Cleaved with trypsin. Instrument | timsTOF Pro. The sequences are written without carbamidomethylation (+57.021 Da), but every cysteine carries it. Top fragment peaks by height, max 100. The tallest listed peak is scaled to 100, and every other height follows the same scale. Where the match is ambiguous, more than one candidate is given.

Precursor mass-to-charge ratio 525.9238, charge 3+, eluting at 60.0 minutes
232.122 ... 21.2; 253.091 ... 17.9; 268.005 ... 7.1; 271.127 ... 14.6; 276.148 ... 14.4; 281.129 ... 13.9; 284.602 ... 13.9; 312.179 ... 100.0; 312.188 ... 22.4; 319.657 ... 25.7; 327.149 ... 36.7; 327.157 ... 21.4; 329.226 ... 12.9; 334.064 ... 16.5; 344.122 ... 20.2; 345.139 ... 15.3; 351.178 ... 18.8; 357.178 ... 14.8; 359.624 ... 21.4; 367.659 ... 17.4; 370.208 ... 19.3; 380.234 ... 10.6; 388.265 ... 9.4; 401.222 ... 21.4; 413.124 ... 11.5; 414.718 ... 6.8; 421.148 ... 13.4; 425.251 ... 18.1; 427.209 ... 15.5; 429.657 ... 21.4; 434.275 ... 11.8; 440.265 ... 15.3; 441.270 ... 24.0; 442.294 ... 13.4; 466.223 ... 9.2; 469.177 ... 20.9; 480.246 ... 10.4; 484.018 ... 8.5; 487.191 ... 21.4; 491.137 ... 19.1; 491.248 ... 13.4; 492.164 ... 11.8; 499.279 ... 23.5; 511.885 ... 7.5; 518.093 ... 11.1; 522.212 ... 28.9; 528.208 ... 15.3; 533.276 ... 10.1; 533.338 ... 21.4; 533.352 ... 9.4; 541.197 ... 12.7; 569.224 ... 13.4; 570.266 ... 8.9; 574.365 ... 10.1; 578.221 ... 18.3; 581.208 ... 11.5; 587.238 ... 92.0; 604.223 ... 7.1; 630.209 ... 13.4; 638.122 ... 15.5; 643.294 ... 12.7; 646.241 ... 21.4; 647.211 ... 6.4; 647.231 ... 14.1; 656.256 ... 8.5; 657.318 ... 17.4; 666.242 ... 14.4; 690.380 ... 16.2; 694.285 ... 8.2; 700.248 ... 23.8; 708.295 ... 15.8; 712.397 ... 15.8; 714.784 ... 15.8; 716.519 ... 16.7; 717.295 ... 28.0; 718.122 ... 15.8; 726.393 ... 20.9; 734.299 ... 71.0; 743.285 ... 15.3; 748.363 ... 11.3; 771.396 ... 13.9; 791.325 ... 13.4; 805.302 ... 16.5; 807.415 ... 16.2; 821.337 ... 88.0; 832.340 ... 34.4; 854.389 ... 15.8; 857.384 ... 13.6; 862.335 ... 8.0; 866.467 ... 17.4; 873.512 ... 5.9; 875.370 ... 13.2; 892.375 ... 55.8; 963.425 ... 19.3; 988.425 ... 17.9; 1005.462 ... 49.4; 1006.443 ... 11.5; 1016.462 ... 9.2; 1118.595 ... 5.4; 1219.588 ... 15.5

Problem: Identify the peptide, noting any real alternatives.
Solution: LDQTLLASFCDHR (very strong)

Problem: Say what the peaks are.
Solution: y2 (312.179), internal-DQT (345.139), b3 (357.178), y5(2+) (367.659), internal-CDH (413.124), y3 (427.209), y4-H2O (569.224), y4 (587.238), y5 (734.299), y6 (821.337), y7 (892.375), y8-NH3 (988.425), y8 (1005.462), y10 (1219.588)

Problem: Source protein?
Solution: Complement C1q subcomponent subunit C-like (c1qc, A0A8D0ALB3, Sander lucioperca), residues 180 to 192.

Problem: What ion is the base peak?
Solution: The annotation at m/z 312.179 is y2, which stands for the last 2 residues (HR), charge 1+.

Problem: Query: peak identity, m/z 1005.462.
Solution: Ion y8 is the peak at m/z 1005.462: the last 8 residues (LASFCDHR), charge 1+.